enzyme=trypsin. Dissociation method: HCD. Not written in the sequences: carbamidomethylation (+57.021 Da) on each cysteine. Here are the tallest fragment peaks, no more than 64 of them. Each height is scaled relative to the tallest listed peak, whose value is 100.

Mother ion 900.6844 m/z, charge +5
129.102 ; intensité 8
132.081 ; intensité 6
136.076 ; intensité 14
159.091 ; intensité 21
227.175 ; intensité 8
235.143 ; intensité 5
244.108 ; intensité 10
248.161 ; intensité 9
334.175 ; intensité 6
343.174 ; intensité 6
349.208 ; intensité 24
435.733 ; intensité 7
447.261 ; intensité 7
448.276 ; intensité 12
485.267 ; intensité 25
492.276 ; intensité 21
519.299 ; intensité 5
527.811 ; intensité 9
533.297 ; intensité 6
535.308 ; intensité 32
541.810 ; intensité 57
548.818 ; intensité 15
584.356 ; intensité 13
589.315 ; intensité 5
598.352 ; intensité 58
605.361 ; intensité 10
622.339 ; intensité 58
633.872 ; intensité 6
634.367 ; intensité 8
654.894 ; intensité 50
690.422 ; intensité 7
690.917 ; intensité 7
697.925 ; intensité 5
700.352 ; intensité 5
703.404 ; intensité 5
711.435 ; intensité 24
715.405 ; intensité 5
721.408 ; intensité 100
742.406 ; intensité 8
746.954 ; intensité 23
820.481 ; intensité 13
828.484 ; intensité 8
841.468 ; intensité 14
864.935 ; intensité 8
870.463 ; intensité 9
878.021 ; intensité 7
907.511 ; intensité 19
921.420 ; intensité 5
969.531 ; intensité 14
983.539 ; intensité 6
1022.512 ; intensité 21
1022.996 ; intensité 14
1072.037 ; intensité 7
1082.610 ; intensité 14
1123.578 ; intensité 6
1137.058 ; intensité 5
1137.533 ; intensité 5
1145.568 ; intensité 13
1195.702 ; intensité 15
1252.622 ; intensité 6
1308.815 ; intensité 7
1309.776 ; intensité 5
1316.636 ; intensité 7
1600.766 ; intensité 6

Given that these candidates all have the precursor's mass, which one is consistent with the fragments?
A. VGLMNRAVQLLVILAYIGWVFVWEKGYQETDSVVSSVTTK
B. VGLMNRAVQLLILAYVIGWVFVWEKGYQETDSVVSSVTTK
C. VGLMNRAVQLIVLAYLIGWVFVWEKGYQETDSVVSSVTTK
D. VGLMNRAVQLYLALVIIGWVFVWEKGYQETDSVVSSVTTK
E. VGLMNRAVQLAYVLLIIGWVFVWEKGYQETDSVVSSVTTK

B fits best.

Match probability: 0.99
What each peak is:
a2: 129.10
Imm-Y: 136.08
Imm-W: 159.09
internal LL: 227.18
internal GW: 244.11
y2: 248.16
internal AYV: 334.18
internal GWV: 343.17
y3: 349.21
internal LAYV: 447.26
y4: 448.28
b9^2: 485.27
b10-NH3^2: 533.30
y5: 535.31
b10^2: 541.81
b11^2: 598.35
y6: 622.34
b12^2: 654.89
y7-H2O: 703.40
b13^2: 711.44
y7: 721.41
b7: 742.41
b14^2: 746.95
y8: 820.48
b15^2: 828.48
b8: 841.47
y16^2: 864.94
b16^2: 878.02
y9: 907.51
b9: 969.53
y18^2: 1022.51
y19^2: 1072.04
b10: 1082.61
y11: 1123.58
y20-NH3^2: 1137.06
y20^2: 1145.57
b11: 1195.70
y12: 1252.62
y23^2: 1316.64
y15: 1600.77